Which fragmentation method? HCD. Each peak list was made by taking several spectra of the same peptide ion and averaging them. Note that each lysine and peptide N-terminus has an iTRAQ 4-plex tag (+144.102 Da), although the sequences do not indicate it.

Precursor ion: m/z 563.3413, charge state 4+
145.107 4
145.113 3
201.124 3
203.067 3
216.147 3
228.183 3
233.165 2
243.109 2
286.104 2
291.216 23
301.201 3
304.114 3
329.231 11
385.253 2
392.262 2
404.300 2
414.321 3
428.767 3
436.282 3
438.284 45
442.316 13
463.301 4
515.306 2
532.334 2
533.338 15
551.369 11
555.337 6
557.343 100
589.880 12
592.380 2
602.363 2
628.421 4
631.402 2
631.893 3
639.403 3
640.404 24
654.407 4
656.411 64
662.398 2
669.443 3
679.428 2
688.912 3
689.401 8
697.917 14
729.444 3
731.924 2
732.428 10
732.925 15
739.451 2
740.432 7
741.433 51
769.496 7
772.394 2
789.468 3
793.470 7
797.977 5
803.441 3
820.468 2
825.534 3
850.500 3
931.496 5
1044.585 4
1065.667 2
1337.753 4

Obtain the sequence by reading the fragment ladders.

Neutral precursor mass: 2249.336 Da, from m/z 563.3413 at charge 4+.

The y ladder begins at 19.018 (water plus a proton) and is read from the C-terminus:
y1 291.216: +272.198 = K(+144.10)
y2 438.284: +147.068 = F
y3 551.369: +113.085 = L/I
y4 679.428: +128.059 = Q
y5 793.470: +114.042 = N
y6 1065.667: +272.197 = K(+144.10)
How far from the last y ion to MH+? 1184.68 = a gap, left open

Series: b; read from: N-terminus; start: a proton (1.007):
b1 216.147: +215.140 = A with the terminal +144.10
b2 329.231: +113.084 = L/I
b3 442.316: +113.085 = L/I
b4 557.343: +115.027 = D
b5 656.411: +99.068 = V
b6 769.496: +113.085 = L/I

b 769.496 plus y 1065.667 differs from the neutral mass plus two protons by 416.19 = a gap, left open

Putting the steps together: ALLDVL[416.19]KNQLFK. This is not a full sequence. L stands for leucine or isoleucine, which have the same mass.

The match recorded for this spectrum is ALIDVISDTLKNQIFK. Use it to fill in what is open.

- SDTL: calculated 416.191, observed 416.19
Its calculated mass is 2249.336 Da, and the precursor gives 2249.336.

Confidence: very high
Fragment assignments:
b4 557.343
b5 656.411
y10(2+) 741.433
y2 438.284
y8(2+) 640.404
y1 291.216
y10-NH3(2+) 732.925
y6(2+) 533.338
y9(2+) 697.917
b3 442.316
y7(2+) 589.880
y3 551.369
b2 329.231
y10-H2O(2+) 732.428
y9-NH3(2+) 689.401
y5 793.470
b6 769.496
y11(2+) 797.977
a5 628.421
intact tag 145.107
SDT internal 304.114
b11(2+) 729.444
b1 216.147
y8-NH3(2+) 631.893
a3 414.321
SD internal 203.067
IS internal 201.124
y9-H2O(2+) 688.912
y11-NH3(2+) 789.468
b13(2+) 850.500
y4-NH3 662.398
y4 679.428
SDT-H2O internal 286.104
DTLK internal 602.363
NQ internal 243.109
y8-H2O(2+) 631.402
KNQ internal 515.306
y6 1065.667